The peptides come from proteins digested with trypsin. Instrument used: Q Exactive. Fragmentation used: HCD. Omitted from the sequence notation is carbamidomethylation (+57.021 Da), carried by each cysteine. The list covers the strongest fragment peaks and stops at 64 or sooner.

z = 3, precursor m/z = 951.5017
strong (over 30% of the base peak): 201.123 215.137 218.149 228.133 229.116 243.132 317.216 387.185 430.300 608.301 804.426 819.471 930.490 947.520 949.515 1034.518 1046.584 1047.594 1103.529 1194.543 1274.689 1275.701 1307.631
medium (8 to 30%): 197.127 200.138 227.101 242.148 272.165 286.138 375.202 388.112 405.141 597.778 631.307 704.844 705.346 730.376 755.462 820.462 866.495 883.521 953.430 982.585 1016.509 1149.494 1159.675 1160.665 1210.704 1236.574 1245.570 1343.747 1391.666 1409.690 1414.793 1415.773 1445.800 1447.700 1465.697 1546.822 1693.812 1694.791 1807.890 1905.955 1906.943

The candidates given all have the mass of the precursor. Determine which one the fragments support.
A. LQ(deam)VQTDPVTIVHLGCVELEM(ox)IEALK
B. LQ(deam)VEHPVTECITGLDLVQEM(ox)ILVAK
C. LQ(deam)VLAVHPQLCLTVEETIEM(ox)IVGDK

LQ(deam)VEHPVTECITGLDLVQEM(ox)ILVAK, option B. How many b and y ions does each candidate match? 2 for A, 20 for B and 1 for C.

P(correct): 0.95
Annotated peaks:
- int(PV), 197.13
- y2-H2O, 200.14
- y2-NH3, 201.12
- a2, 215.14
- y2, 218.15
- int(VQ), 228.13
- int(Q(deam)V), 229.12
- b2, 243.13
- int(GLD), 286.14
- y3, 317.22
- int(TGLD), 387.19
- int(QEM(ox)), 405.14
- y4, 430.30
- b10^2, 597.78
- b5, 608.30
- b12^2, 704.84
- b6, 705.35
- y7-CH4SO, 755.46
- b7, 804.43
- y7, 819.47
- y8-CH4SO, 883.52
- y8-NH3, 930.49
- y8, 947.52
- y9-CH4SO, 982.59
- b9-H2O, 1016.51
- b9, 1034.52
- y9, 1046.58
- y9+i, 1047.59
- y10, 1159.68
- b10, 1194.54
- y11-CH4SO, 1210.70
- y11, 1274.69
- y11+i, 1275.70
- b11, 1307.63
- b12-NH3, 1391.67
- b13-H2O, 1447.70
- b13, 1465.70
- b15, 1693.81
- b17, 1905.96
- b17+i, 1906.94